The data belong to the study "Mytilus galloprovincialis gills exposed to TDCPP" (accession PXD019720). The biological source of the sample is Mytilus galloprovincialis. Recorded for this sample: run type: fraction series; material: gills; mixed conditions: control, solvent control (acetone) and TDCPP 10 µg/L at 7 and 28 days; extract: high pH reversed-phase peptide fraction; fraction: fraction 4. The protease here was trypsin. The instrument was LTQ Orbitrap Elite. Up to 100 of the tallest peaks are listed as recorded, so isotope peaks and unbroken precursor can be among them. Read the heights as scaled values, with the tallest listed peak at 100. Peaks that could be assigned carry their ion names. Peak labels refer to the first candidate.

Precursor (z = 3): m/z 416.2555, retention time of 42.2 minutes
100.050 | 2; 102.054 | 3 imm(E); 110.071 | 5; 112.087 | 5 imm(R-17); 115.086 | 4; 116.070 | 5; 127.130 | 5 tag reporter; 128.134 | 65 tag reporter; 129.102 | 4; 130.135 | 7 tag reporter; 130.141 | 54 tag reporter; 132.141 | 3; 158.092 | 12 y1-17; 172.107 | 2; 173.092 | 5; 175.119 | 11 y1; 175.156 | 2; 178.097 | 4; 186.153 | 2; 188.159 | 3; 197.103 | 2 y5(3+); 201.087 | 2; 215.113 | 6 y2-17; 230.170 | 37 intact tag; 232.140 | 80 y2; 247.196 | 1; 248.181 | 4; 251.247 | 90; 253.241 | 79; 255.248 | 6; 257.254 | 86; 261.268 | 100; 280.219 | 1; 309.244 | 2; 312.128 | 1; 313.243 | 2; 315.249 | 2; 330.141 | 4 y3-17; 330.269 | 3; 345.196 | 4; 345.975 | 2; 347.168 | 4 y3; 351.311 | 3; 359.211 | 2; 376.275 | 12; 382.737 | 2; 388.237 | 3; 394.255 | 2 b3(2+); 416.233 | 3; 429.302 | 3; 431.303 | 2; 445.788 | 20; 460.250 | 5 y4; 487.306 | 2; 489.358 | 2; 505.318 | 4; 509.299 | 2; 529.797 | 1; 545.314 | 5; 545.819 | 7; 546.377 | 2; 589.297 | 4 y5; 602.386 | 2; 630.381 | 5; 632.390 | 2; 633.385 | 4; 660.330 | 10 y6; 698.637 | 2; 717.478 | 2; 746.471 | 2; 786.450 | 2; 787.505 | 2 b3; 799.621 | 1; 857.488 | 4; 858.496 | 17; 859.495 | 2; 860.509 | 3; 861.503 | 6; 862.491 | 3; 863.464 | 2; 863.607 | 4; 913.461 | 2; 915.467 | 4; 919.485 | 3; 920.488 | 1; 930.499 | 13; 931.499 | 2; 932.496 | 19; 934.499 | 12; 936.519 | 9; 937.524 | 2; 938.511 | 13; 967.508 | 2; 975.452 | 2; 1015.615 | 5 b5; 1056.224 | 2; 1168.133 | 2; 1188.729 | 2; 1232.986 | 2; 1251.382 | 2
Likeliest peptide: (+229.16)-K(+229.16)AEIDGR (near certain)
Chemical formula: C48[13C]8H97N13[15N]2O16
Calculated monoisotopic mass: 1245.7447 Da
Mass error: -0.0 ppm
Taxon: Mytilus galloprovincialis
Measured neutral mass: 1245.745 Da
Order taken from the database: none